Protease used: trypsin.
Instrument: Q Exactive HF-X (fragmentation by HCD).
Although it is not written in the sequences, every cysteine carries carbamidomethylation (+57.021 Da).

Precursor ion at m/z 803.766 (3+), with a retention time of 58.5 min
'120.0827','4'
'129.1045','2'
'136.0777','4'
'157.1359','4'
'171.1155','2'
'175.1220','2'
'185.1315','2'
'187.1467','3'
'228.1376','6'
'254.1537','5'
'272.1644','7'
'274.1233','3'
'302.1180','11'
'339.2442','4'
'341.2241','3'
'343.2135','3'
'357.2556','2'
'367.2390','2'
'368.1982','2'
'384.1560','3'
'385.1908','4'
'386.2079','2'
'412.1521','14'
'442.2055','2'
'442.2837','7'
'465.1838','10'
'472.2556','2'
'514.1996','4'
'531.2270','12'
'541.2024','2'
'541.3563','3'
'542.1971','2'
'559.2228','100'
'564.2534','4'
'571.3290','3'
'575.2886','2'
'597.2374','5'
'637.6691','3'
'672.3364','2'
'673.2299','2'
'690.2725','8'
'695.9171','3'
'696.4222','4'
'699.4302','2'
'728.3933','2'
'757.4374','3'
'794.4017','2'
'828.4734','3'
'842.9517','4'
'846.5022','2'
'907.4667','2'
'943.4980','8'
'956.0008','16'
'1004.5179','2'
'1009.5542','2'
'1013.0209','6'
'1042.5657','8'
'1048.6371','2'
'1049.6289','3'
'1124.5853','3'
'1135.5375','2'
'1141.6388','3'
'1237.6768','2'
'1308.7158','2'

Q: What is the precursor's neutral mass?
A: 2408.276 Da [(m/z − 1.00728) × 3].

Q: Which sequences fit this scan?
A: LGTINPETQFALDYFKVEAPR (confidence 99%)

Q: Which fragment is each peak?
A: 120.0827 [imm(F)], 136.0777 [imm(Y)], 171.1155 [b2+], 175.1220 [y1+], 254.1537 [b3-H2O+], 272.1644 [b3+], 343.2135 [y3+], 367.2390 [b4-H2O+], 386.2079 [internal-GTIN], 472.2556 [y4+], 571.3290 [y5+], 699.4302 [y6+], 728.3933 [y12++], 842.9517 [y14++], 846.5022 [y7+], 907.4667 [y15++], 956.0008 [y16++], 1004.5179 [y17-NH3++], 1009.5542 [y8+], 1013.0209 [y17++], 1124.5853 [y9+], 1237.6768 [y10+], 1308.7158 [y11+]

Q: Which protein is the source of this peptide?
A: inorganic diphosphatase (ppaC, A0A2X0QK27, Brochothrix thermosphacta), residues 48 to 68 (shared; other genes: 1).